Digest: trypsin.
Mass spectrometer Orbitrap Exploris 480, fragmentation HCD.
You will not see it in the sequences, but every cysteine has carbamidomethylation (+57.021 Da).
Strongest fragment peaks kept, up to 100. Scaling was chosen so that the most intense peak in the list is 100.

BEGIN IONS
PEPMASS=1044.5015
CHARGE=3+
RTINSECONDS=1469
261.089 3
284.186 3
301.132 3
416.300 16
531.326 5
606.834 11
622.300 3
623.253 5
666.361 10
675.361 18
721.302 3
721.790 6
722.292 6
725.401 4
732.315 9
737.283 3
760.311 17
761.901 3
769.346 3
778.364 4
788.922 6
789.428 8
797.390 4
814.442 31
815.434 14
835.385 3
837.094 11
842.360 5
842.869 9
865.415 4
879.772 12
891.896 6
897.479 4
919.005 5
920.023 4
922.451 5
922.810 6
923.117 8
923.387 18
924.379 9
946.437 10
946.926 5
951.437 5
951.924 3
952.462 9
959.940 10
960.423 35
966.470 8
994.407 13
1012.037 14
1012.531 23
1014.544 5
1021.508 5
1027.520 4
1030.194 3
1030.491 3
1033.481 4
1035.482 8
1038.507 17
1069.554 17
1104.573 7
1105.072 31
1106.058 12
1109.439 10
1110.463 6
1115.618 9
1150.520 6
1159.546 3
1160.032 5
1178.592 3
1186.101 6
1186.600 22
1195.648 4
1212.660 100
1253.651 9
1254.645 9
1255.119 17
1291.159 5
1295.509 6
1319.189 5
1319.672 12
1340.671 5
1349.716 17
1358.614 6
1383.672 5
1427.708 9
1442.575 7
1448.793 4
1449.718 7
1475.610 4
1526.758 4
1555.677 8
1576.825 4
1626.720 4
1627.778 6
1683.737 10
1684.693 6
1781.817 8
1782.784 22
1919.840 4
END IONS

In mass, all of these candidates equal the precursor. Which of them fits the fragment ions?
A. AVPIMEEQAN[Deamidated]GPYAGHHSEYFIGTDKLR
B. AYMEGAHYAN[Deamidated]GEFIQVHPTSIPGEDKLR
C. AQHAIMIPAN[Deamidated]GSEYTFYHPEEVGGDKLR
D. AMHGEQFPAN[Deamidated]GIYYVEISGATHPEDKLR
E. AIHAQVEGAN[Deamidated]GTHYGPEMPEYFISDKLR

Answer: B

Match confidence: confident
Peaks accounted for:
mz,ion
261.089,int. ME
301.132,int. HY
416.300,y3
531.326,y4
606.834,y11++
623.253,b6
666.361,y12-H2O++
675.361,y12++
721.790,b13++
722.292,b13++ 13C
732.315,a7
760.311,b7
788.922,y14++
789.428,y14++ 13C
814.442,y7
842.360,b15++
842.869,b15++ 13C
891.896,b16++
919.005,y16++
923.387,b8
951.924,b17-NH3++
960.423,b17++
966.470,y26+++
994.407,b9
1012.037,y18++
1012.531,y18++ 13C
1038.507,parent-H2O+++
1069.554,y19++
1105.072,y20++
1109.439,b10
1115.618,y10
1150.520,b21-H2O++
1159.546,b21++
1186.600,y21++
1195.648,y11-NH3
1212.660,y11
1255.119,y22++
1295.509,b12
1349.716,y12
1358.614,b25++
1383.672,y25++
1442.575,b13
1448.793,y13
1555.677,b14
1576.825,y14
1683.737,b15
1782.784,b16
1919.840,b17